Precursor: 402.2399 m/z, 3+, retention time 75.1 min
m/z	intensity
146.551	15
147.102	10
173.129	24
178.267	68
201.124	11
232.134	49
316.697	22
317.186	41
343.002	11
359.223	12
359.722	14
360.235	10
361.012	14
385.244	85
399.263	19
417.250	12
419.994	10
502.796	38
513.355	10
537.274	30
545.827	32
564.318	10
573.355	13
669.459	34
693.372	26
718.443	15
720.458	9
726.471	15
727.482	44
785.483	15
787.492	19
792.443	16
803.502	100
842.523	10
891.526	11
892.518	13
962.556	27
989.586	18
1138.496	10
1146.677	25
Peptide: SIFDGRVVAKL, probability 99%
Chemical formula: C55H93N15O15
Monoisotopic mass: 1203.6976 Da
Matched intensity: 30%
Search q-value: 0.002
Protein match: Calcium load-activated calcium channel (TMCO1, Q9UM00)
Protein positions: 158-168
Stretches of unproven order: S1-I2, F3-D4
Fragment annotation: 173.13 a2, 201.12 b2, 502.80 y9++, 513.36 z5, 537.27 c5, 545.83 c10++, 669.46 z6, 693.37 c6, 726.47 z7, 792.44 c7, 891.53 c8, 962.56 c9, 989.59 z9+H

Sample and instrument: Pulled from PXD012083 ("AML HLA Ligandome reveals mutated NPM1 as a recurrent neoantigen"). Biological source: Homo sapiens. Recorded for this sample: clinical group: acute myeloid leukemia; extract: HLA-bound peptides (immunoprecipitation). The analysis was done without digesting the sample with a protease. Fragmented using EThcD.